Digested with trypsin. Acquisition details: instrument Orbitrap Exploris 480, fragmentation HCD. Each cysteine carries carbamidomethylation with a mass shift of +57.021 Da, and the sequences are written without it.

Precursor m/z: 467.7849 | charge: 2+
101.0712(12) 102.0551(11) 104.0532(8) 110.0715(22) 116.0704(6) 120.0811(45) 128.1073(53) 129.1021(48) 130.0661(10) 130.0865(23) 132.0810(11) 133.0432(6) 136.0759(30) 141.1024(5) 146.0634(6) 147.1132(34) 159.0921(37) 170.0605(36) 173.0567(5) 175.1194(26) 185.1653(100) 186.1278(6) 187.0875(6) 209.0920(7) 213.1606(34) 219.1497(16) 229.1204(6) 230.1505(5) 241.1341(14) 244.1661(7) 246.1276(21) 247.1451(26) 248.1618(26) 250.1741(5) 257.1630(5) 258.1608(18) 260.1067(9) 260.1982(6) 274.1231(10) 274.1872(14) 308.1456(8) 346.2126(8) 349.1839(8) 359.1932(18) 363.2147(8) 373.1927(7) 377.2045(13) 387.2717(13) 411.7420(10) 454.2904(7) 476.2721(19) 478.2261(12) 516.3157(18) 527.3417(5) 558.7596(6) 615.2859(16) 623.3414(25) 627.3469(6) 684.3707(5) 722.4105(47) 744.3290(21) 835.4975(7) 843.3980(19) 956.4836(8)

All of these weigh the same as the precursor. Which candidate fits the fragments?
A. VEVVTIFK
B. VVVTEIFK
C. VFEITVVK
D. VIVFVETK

D = VIVFVETK.

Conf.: very high, 99%
Fragment ions:
102.06  immonium E
120.08  immonium F
129.10  y1-H2O
130.09  y1-NH3
147.11  y1
185.17  a2
213.16  b2
230.15  y2-H2O
248.16  y2
346.21  internal VFV
359.19  y3-H2O
377.20  y3
476.27  y4
623.34  y5
722.41  y6
835.50  y7